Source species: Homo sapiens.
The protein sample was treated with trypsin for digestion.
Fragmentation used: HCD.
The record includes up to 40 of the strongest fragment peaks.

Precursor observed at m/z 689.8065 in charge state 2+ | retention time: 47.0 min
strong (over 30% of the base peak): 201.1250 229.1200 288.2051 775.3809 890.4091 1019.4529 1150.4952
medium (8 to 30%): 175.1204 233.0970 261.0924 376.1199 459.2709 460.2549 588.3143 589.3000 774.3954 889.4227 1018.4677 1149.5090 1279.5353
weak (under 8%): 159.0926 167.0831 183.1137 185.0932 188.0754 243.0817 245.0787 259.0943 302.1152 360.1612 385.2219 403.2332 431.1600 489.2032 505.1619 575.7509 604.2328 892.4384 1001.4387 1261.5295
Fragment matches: {"y1": 175.1204, "y2": 288.2051, "y3": 403.2332, "y4": 460.2549, "y5": 589.3000, "y6": 775.3809, "y7": 890.4091, "y8": 1019.4529, "y9": 1150.4952, "y9++": 575.7509, "y10": 1279.5353, "b2": 229.1200, "b3": 360.1612, "b4": 489.2032, "b5": 604.2328, "y3-H2O": 385.2219, "y8-H2O": 1001.4387, "y10-H2O": 1261.5295, "a2": 201.1250, "EM-CO internal": 233.0970, "EM-H2O internal": 243.0817, "ED internal": 245.0787, "EM internal": 261.0924, "DW internal": 302.1152, "MED internal": 376.1199, "EDW internal": 431.1600, "EMED internal": 505.1619, "imm W": 159.0926}
Hits:
* VEMEDWEGN[+0.9840]LR 0.99
Modifications: deamidation on N9; Precursor mass error: +8.2 ppm; Bond coverage: 10 of 10; Protein: Angiopoietin-related protein 7 (ANGPTL7, O43827); Order not shown by the fragments: none